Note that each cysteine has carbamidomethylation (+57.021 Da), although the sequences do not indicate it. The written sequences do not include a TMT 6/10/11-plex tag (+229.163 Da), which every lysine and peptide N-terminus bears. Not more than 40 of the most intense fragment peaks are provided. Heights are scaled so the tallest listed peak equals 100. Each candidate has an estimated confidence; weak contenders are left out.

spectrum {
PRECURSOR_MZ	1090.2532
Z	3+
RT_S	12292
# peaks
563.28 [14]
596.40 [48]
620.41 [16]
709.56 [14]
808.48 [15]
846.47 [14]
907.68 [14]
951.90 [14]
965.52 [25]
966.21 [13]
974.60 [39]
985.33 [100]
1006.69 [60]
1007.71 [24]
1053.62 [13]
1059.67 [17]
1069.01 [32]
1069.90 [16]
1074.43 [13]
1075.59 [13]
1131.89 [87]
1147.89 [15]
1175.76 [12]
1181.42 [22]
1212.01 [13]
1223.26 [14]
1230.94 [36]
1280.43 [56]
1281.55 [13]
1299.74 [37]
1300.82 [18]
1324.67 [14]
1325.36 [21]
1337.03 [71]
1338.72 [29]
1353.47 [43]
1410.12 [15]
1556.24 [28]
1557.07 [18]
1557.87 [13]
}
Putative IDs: {"GYLGPEQLPDCLKGCDVVVIPAGVPR at M+1": "45%", "GYLGPEQ(+0.98)LPDCLKGCDVVVIPAGVPR": "10%", "anything else": "45%"}
Either deamidation, or the instrument picked a heavier isotope.
Fragment ions under the best match: y(6)+ at 596.40, y(7)+ at 709.56, y(8)+ at 808.48, y(9)+ at 907.68, y(10)+ at 1006.69, y(13)+ at 1338.72, y(16)++ at 985.33, y(19)++ at 1147.89, y(20)++ at 1212.01, y(22)++ at 1324.67, y(23)++ at 1353.47, y(24)++ at 1410.12, b(3)+ at 563.28, b(4)+ at 620.41, b(6)+ at 846.47, b(7)+ at 974.60, b(10)+ at 1299.74, b(13)++ at 965.52, b(15)++ at 1074.43, b(16)++ at 1131.89, b(17)++ at 1181.42, b(18)++ at 1230.94, b(19)++ at 1280.43, b(20)++ at 1337.03, a(8)+ at 1059.67, y(10)+ iso1 at 1007.71, b(10)+ iso1 at 1300.82

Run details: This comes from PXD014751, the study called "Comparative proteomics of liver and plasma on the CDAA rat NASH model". Material from Rattus norvegicus was analysed. Sample conditions: strain: Han Wistar (RjHan:WI); time: 12 weeks on diet; diet: CDAA and CSAA animals mixed in one TMT plex. The sample was digested using trypsin. Measured on Orbitrap Fusion Lumos (CID). MS2 resolution: low (0.5 m/z tolerance).